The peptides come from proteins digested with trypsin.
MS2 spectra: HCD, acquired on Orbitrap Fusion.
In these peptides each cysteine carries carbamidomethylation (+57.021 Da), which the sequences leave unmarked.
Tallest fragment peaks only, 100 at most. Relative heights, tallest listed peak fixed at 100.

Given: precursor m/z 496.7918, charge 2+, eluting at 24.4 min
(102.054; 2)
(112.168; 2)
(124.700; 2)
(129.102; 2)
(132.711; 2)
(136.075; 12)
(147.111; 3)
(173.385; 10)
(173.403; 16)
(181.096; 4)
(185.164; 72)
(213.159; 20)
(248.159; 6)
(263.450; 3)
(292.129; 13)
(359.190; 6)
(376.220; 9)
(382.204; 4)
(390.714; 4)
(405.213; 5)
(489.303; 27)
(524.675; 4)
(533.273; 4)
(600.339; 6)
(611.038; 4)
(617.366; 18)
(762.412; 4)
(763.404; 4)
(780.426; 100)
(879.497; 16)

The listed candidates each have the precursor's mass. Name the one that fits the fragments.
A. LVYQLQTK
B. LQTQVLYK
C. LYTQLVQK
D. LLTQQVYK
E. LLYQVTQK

A, LVYQLQTK.

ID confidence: 0.99
Ion assignments: 780.426 y6+; 185.164 a2+; 489.303 y4+; 213.159 b2+; 617.366 b5+; 879.497 y7+; 292.129 int(YQ); 136.075 imm Y; 376.220 b3+; 600.339 b5-NH3+; 359.190 y3-NH3+; 248.159 y2+; 405.213 int(YQL); 390.714 y6++; 763.404 y6-NH3+; 533.273 int(YQLQ); 382.204 y6-NH3++; 762.412 y6-H2O+; 147.111 y1+; 129.102 y1-H2O+